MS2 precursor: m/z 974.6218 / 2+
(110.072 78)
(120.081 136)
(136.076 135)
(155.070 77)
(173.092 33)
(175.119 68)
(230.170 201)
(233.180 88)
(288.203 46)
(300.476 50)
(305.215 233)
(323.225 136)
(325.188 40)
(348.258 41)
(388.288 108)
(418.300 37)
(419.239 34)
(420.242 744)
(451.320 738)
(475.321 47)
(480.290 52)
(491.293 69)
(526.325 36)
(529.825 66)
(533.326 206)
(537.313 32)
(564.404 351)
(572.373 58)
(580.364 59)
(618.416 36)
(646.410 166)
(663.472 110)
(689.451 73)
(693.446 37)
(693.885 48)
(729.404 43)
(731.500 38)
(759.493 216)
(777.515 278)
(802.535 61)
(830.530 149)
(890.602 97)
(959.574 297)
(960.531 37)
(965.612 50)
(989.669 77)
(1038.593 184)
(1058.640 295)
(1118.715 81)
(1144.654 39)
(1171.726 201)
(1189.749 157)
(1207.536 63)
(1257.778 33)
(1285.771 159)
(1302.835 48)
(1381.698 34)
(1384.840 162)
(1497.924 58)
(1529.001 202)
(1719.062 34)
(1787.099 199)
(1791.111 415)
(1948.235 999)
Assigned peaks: [(451.320, "y1"), (564.404, "y2"), (663.472, "y3"), (777.515, "y4"), (890.602, "y5"), (989.669, "y6"), (1118.715, "y7"), (1189.749, "y8"), (1302.835, "y9"), (1529.001, "y11"), (420.242, "b1"), (533.326, "b2"), (646.410, "b3"), (759.493, "b4"), (830.530, "b5"), (959.574, "b6"), (1058.640, "b7"), (1171.726, "b8"), (1285.771, "b9"), (1384.840, "b10"), (1497.924, "b11"), (618.416, "a3"), (731.500, "a4"), (802.535, "a5"), (1257.778, "a9"), (965.612, "prec-H2O++"), (1948.235, "prec"), (305.215, "intact tag")]
Best candidate: (tmtpro)-N(deam)LLLAEVINVIK(tmtpro)
Confidence: confident
Modifications: a TMTpro tag on the N-terminus, deamidation on N1 and a TMTpro tag on K12
Calculated mass: 1947.2265 Da
Cleavages seen: 11 of 11
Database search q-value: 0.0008
From protein: 4-aminobutyrate aminotransferase, mitochondrial (ABAT, A0A9F2R4H2)
Protein positions: 393-404
Measured neutral mass: 1947.229 Da
Order taken from the database: none

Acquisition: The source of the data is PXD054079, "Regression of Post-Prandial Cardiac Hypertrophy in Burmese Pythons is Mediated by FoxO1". The sample comes from Python bivittatus. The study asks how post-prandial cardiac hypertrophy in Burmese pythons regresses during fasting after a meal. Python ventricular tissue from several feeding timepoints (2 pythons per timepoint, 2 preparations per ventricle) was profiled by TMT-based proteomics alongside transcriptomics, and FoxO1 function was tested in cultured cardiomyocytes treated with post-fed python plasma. Sample details: material: heart ventricle tissue; mixed: pooled feeding timepoints (TMT multiplex). Proteolytic enzyme: trypsin. The mass spectrometer was Q Exactive HF-X. Where isotope peaks gave a fragment's charge, it was converted to its singly charged m/z.